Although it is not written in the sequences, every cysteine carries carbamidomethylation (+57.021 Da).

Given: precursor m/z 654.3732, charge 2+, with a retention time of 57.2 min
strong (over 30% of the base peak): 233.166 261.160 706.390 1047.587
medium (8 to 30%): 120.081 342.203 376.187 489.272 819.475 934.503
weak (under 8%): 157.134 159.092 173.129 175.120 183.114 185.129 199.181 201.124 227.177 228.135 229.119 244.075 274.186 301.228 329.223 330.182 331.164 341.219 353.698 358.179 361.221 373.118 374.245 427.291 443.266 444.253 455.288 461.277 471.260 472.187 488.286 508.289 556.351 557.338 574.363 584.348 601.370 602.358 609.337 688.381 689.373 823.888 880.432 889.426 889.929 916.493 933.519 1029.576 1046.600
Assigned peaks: 175.120 is y1 +R | 274.186 is y2 +V | 361.221 is y3 +S | 508.289 is y4 +F | 609.337 is y5 +T | 706.390 is y6 +P | 353.698 is y6++ | 819.475 is y7 +L | 934.503 is y8 +N[Deamidated] | 1047.587 is y9 +L | 261.160 is b2 +FI | 374.245 is b3 +L | 489.272 is b4 +N[Deamidated] | 602.358 is b5 +L | 688.381 is y6-H2O | 916.493 is y8-H2O | 1029.576 is y9-H2O | 471.260 is b4-H2O | 584.348 is b5-H2O | 233.166 is a2 | 461.277 is a4 | 574.363 is a5 | 199.181 is internal-IL-CO | 201.124 is internal-LN[Deamidated]-CO | 227.177 is internal-IL | 229.119 is internal-LN[Deamidated] | 342.203 is internal-ILN[Deamidated] | 455.288 is internal-ILN[Deamidated]L | 120.081 is F immonium
Match: FILN[Deamidated]LPTFSVR
Estimated confidence: secure
Other candidates: n/a
Molecular formula: C63H98N14O16
Error: +2.5 ppm
Matched intensity: 86%
Backbone bonds with an ion: 9 of 10
Species: Homo sapiens
Observed mass: 1306.732 Da
Stretches of unproven order: F1-I2

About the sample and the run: Species sampled: Homo sapiens. Digestion: trypsin. The peptide ions were fragmented by HCD.